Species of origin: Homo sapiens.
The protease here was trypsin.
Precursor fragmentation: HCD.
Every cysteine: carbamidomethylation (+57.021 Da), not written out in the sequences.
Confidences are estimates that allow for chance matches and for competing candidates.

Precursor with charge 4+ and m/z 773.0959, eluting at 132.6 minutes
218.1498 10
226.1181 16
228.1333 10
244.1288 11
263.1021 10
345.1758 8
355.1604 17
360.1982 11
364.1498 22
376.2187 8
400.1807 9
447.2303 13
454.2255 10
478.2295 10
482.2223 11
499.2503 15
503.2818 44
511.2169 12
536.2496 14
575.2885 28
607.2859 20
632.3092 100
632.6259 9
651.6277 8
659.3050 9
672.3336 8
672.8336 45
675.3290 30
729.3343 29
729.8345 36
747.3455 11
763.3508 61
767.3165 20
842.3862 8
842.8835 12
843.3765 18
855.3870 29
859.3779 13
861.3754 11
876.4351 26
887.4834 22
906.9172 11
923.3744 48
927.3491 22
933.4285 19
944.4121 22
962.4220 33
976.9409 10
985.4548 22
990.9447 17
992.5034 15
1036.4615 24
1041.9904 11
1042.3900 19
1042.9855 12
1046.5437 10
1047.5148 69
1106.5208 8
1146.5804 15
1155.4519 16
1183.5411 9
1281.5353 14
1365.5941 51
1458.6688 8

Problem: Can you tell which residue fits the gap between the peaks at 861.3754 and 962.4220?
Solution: A gap of 101.0466 fits threonine (T), residue mass 101.0477.

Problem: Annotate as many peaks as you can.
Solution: 1365.59 -> y12; 962.42 -> b8; 855.39 -> y15²⁺; 944.41 -> b8-H2O; 927.35 -> y8; 364.15 -> internal TFD; 767.32 -> y7; 607.29 -> y6; 933.43 -> y17²⁺; 990.94 -> y18²⁺; 1155.45 -> y10; 536.25 -> y5; 1281.54 -> b11; 747.35 -> y13²⁺; 861.38 -> b7; 218.15 -> y2; 345.18 -> internal TDK; 376.22 -> y4

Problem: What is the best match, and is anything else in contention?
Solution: KLCEQDSTFDGVTDKPILDCCACGTAK [near certain, 99%]

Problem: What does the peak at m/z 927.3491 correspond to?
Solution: For m/z 927.3491, the assignment is y8: the last 8 residues (CCACGTAK), charge 1+.